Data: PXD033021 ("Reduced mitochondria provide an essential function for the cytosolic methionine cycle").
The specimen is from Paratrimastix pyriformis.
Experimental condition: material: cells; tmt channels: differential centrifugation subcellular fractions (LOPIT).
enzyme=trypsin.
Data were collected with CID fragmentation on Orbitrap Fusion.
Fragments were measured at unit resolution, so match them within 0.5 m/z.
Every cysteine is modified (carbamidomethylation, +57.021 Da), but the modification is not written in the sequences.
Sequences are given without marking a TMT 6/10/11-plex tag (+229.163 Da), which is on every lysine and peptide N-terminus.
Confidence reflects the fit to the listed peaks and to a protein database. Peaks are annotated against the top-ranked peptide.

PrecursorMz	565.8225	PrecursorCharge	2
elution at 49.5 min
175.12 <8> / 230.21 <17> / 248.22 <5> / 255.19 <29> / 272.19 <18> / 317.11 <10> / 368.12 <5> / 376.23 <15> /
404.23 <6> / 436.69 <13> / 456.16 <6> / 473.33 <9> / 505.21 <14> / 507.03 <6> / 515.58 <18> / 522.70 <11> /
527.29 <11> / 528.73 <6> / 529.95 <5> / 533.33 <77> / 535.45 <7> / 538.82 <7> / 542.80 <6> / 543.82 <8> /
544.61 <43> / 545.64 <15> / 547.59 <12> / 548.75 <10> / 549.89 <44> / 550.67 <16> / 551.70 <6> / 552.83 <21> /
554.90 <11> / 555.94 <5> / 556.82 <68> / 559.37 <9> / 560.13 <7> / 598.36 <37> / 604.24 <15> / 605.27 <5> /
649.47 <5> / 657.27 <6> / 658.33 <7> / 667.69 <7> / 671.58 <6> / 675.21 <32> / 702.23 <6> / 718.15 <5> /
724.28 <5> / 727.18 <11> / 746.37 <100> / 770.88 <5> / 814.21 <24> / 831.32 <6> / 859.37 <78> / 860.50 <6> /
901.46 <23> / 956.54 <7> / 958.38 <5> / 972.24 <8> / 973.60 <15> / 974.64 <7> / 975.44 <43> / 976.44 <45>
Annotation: y1 +R = 175.12 | y2 +P = 272.19 | y4 +AL = 456.16 | y5 +A = 527.29 | y6 +A = 598.36 | y7 +E = 727.18 | y8 +S = 814.21 | b1 +S = 317.11 | b2 +S = 404.23 | b3 +E = 533.33 | b4 +A = 604.24 | b5 +A = 675.21 | b6 +A = 746.37 | b7 +L = 859.37 | b8 +P = 956.54 | y2-NH3 = 255.19 | y3-NH3 = 368.12 | b5-H2O = 657.27 | a2 = 376.23 | a3 = 505.21 | precursor-H2O^2 = 556.82 | b4 isotope = 605.27 | b7 isotope = 860.50
Best hit: SSEAAALPR 0.99
Modified residues: only the fixed ones; Calculated mass: 1129.6294 Da; Mass error: +0.9 ppm; Cleavages seen: 8 of 8; Protein: Pre-mRNA-splicing factor cef-1 (PAPYR_7033, A0ABQ8UDV5); Position in protein: 695-703; Species: Paratrimastix pyriformis; Observed mass: 1129.630 Da; Order not fixed by the main ion series: none